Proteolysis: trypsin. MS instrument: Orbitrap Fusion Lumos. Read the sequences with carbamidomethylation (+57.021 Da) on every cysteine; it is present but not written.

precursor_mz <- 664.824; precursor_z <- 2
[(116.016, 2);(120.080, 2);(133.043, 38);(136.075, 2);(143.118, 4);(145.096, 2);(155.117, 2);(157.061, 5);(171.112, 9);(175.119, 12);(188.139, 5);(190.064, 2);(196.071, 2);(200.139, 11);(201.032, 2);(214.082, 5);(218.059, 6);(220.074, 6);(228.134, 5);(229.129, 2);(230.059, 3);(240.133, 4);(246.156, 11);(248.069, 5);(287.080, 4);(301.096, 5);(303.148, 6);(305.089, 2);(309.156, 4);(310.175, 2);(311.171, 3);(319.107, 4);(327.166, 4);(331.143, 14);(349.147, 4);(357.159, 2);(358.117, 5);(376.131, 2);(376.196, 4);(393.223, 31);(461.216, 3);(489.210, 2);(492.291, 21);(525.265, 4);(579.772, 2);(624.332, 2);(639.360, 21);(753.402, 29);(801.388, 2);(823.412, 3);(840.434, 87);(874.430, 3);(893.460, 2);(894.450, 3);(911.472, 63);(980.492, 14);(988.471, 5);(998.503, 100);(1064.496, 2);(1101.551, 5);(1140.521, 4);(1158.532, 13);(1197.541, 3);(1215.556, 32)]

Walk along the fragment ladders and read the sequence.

The neutral mass of the precursor (m/z 664.824, 2+) is 1327.633 Da.

Start at 19.018 (water plus a proton) and follow the y series from the C-terminus:
y1 175.119: +156.101 = R
y2 246.156: +71.037 = A
y3 393.223: +147.067 = F
y4 492.291: +99.068 = V
y5 639.360: +147.069 = F
y6 753.402: +114.042 = N
y7 840.434: +87.032 = S
y8 911.472: +71.038 = A
y9 998.503: +87.031 = S
y10 1158.532: +160.029 = C(+57.02)
y11 1215.556: +57.024 = G
Gap between the last y ion and the whole peptide (MH+): 113.08 = L/I

b fragments, read from the N-terminus, starting with one proton (1.007):
b2 171.112: +170.105 = a gap that may be A + V, or G + L/I (this step gives no order)
b3 331.143: +160.031 = C(+57.02)
b5 489.210: +158.067 = a gap that may be A + S, or G + T (this step gives no order)

Record: peptide LGCSASNFVFAR, matched; mass 1327.634 Da, calculated. These steps cannot tell L from I.

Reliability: 99%
Peak assignments:
  120.08 F immonium
  133.04 C(cam) immonium
  143.12 a(2)
  171.11 b(2)
  175.12 y(1)
  190.06 internal GC-CO
  218.06 internal GC
  220.07 internal CS-CO
  229.13 y(2)-NH3
  230.06 internal CS-H2O
  246.16 y(2)
  248.07 internal CS
  287.08 internal GCS-H2O
  301.10 internal CSA-H2O
  303.15 a(3)
  305.09 internal GCS
  319.11 internal CSA
  331.14 b(3)
  349.15 internal SNF
  376.13 internal GCSA
  376.20 y(3)-NH3
  393.22 y(3)
  461.22 a(5)
  489.21 b(5)
  492.29 y(4)
  579.77 y(10)^2+
  639.36 y(5)
  753.40 y(6)
  823.41 y(7)-NH3
  840.43 y(7)
  893.46 y(8)-H2O
  894.45 y(8)-NH3
  911.47 y(8)
  980.49 y(9)-H2O
  998.50 y(9)
  1140.52 y(10)-H2O
  1158.53 y(10)
  1197.54 y(11)-H2O
  1215.56 y(11)